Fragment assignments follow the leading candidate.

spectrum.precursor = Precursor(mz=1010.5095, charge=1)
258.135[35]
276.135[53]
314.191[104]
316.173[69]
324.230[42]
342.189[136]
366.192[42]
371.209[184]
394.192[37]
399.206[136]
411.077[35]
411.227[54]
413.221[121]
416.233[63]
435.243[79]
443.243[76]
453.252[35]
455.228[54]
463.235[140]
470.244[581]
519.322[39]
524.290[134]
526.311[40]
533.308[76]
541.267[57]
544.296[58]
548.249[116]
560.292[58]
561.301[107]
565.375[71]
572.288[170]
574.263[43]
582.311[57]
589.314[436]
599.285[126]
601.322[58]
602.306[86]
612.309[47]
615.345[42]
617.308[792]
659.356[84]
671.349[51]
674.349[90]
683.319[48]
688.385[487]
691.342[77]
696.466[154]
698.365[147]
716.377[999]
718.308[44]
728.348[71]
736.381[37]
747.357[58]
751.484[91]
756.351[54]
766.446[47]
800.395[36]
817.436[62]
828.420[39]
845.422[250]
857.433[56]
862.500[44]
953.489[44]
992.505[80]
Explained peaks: b7 (716.38), b6 (617.31), b5 (470.24), a7 (688.39), a6 (589.31), b8 (845.42), a4 (371.21), b7-H2O (698.37), PFAF internal (463.24), b4 (399.21), b6-H2O (599.29), PPFA internal (413.22), PPFAFV internal (659.36), precursor-H2O (992.51), PFAFVE internal (691.34), a8 (817.44), PPFAF internal (560.29), y4 (541.27), y5 (612.31), y8 (953.49), y3 (394.19)
Best match: GPPFAFVEF
Reliability: 70%
Runners-up: PPGFAFVEF [30%]
The evidence is split between these peptides.
Observed mass: 1009.502 Da

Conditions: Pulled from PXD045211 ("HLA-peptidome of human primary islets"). Material from Homo sapiens was analysed. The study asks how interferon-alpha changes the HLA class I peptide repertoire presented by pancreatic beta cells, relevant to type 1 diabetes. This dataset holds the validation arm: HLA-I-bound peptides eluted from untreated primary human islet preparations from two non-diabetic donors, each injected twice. Enzyme: none (no digestion step). The mass spectrometer used for acquisition was timsTOF SCP.